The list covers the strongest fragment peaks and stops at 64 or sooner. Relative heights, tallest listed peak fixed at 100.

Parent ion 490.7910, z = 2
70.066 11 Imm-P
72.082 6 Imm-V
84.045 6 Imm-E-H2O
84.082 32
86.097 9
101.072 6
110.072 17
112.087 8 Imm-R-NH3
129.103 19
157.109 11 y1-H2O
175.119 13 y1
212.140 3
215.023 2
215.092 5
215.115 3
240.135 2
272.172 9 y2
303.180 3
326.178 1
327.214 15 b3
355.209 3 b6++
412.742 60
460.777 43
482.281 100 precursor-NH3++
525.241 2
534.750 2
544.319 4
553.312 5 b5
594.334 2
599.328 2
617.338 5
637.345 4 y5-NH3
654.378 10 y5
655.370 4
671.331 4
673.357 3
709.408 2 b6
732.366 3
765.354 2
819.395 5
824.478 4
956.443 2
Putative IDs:
1) VARPERPR: very likely, 90%
Precursor error: -0.1 ppm
Share of listed intensity explained: 45%
From protein: Nuclear receptor corepressor 2 (Ncor2, Q9WU42)
Residues: 1903-1910
Protein's organism: Mus musculus
Neutral mass: 979.567 Da
Order taken from the database: V1-R3, P4-E5

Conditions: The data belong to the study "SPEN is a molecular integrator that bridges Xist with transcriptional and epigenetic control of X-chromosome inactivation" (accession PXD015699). Taxonomy: Mus musculus. Experimental condition: material: nuclear extract; extract: GFP-trap immunoprecipitate. Proteolysis: trypsin. Acquisition: HCD on Q Exactive HF-X.